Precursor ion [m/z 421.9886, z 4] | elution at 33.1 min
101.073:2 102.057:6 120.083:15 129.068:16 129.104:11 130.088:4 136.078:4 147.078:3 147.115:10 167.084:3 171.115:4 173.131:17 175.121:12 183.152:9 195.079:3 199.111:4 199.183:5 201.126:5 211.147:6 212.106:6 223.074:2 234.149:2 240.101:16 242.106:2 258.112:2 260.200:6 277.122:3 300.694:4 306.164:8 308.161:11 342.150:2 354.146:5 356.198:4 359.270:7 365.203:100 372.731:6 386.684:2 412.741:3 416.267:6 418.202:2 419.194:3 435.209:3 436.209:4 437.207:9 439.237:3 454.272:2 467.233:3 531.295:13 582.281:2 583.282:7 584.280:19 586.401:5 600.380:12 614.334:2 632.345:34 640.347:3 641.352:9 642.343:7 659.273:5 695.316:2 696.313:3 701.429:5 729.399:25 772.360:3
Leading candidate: ILDKEGNDVTPDKLK 0.90
Precursor error: +12.4 ppm
Explained intensity: 12%
Cleavages seen: 4 of 14
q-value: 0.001
Source protein: UPF0291 protein BTBSAS_100005 (BTBSAS_100005, A0A1D2LT98)
Species: Brochothrix thermosphacta
Stretches of unproven order: I1-V9, P11-K13
Labelled peaks: 102.057 imm(E); 129.104 y1-H2O; 130.088 y1-NH3; 147.115 y1; 199.183 a2; 260.200 y2; 300.694 y5^2+; 600.380 y5; 701.429 y6

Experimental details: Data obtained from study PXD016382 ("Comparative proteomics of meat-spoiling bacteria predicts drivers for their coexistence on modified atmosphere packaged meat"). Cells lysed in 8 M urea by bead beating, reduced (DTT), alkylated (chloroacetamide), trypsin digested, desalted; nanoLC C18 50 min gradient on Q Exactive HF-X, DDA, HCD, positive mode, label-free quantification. Recorded for this sample: material: bacterial cells; medium: meat simulation medium; time: exponential growth phase. The enzyme used for digestion was trypsin. Spectra were acquired by HCD fragmentation; the instrument was Q Exactive HF-X.